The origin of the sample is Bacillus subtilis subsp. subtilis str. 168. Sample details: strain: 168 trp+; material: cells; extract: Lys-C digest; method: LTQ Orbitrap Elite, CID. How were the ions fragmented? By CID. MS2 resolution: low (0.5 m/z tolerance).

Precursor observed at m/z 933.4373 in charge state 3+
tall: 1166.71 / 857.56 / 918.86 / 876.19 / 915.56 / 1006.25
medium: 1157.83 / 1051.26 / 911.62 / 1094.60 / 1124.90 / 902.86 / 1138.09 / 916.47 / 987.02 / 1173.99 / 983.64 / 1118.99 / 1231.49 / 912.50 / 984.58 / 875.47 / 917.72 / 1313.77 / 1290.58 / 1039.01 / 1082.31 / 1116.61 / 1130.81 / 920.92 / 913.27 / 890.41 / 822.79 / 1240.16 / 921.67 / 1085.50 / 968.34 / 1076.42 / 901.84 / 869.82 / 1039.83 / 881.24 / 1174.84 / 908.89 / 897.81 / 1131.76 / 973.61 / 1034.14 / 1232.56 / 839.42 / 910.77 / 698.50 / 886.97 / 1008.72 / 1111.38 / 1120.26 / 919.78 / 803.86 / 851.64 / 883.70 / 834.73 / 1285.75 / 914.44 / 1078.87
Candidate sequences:
* (carb)-EFFGSSQLSQFMDQTNPLAELTHK (very weak, 35%)
Interpreted peaks: y6 (698.50), y15^2 (886.97), y17^2 (987.02), y19^2 (1094.60), y20^2 (1138.09), y21^2 (1166.71), y22^2 (1240.16), y23^2 (1313.77), y23^3 (876.19), y18^2 or b18^2 (1051.26)